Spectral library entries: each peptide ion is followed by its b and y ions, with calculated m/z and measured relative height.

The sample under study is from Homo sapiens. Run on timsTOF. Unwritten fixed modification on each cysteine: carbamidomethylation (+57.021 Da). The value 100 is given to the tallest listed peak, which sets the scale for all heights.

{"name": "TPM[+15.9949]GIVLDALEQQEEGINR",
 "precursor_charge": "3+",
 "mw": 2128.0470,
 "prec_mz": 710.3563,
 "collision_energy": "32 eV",
 "peak_mz": [1102.512,717.353,289.162,588.310,1027.549,459.267,701.334,973.470,516.249,845.411,402.246,1156.592,914.465,728.401],
 "ab": [100,86,82,66,64,60,60,52,51,46,45,43,34,30],
 "annotation": ["y9","y6","y2","y5","b10","y4","y12²⁺","y8","b5","y7","y3","b11","b9","b7"]}

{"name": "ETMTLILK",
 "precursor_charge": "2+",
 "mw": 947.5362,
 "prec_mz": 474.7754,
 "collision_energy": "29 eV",
 "peak_mz": [486.365,819.501,587.413,689.354,260.197,373.281,718.453,576.270],
 "ab": [100,96,74,74,72,57,32,31],
 "annotation": ["y4","y7","y5","b6","y2","y3","y6","b5"]}

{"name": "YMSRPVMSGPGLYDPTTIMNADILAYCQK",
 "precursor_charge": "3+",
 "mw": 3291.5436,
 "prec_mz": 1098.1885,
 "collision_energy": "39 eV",
 "peak_mz": [582.270,538.244,869.929,777.858,927.442,638.812,865.406,1142.034,598.265,876.908,1429.682,435.202,1199.547,1439.681,720.355,1142.553,983.974,927.432,1049.494,1106.512,1256.089,1214.580,1348.150,1010.498,1195.578,1065.516,669.302,1008.974,1106.515,1312.631,734.365,1439.702,1171.064,770.879,1554.708,1276.618,1326.618,1009.459,1081.535,895.471,782.387],
 "ab": [100,72,71,69,69,63,60,58,57,56,55,52,52,52,51,49,47,45,45,45,45,44,44,44,38,38,36,36,34,34,31,31,29,25,25,25,24,23,22,21,18],
 "annotation": ["b11²⁺","b4","y15²⁺","b14²⁺","y16²⁺","b12²⁺","b7","b21²⁺","y4","b16²⁺","b26²⁺","y3","b22²⁺","b13","y12²⁺","y20²⁺","b18²⁺","b17²⁺","b19²⁺","b10","b23²⁺","y22²⁺","b25²⁺","y8","y10","y18²⁺","y5","y17²⁺","b20²⁺","b24²⁺","b6","y12","y21²⁺","y13²⁺","b14","b12","y11","b9","y9","y7","y6"]}

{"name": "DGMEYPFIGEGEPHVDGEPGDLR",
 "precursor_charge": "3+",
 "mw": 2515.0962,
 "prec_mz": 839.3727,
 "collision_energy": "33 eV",
 "peak_mz": [960.958,782.355,433.139,1042.490,596.202,1107.011,288.203,689.323,557.304,887.375,660.813,1094.522,980.407,838.897,753.845,957.464,953.407,304.096,596.291,1139.471,912.432,840.323,743.368,1377.639,1191.575,1114.958,858.395,1325.535,1010.429,693.255],
 "ab": [100,83,73,71,60,38,27,27,25,24,23,23,22,22,21,21,21,20,20,19,18,17,12,12,12,12,11,11,9,8],
 "annotation": ["y18²⁺","y15²⁺","b4","y19²⁺","b5","y20²⁺","y2","y13²⁺","y5","b16²⁺","y12²⁺","y10","b18²⁺","y16²⁺","y14²⁺","y9","b8","b3","y11²⁺","b10","y17²⁺","b7","y7","y13","y11","b21²⁺","y8","b12","b9","b6"]}

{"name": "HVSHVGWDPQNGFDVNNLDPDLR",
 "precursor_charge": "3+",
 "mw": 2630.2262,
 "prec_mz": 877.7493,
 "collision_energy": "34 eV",
 "peak_mz": [572.270,838.384,803.395,1172.522,629.292,1066.483,788.850,744.857,857.413,288.203,895.406,617.315,615.310,657.802,1086.011,324.167,1036.477,914.927,687.836,1314.597,956.480,918.422,952.427,560.294,1317.643,500.283,842.437,461.226,1170.575,728.394,1008.969,1198.057,1154.541,731.337],
 "ab": [100,84,83,83,72,72,71,68,66,65,63,62,59,58,56,54,54,47,47,46,46,43,42,37,37,36,36,35,35,29,28,28,26,26],
 "annotation": ["b10²⁺","b15²⁺","b7","b21²⁺","b11²⁺","b19²⁺","b14²⁺","y13²⁺","y15²⁺","y2","b16²⁺","b6","y5","b12²⁺","y19²⁺","b3","y18²⁺","y16²⁺","y12²⁺","b12","y8","b8","b17²⁺","b5","y11","y4","y7","b4","y10","y6","b18²⁺","y21²⁺","y20²⁺","b13²⁺"]}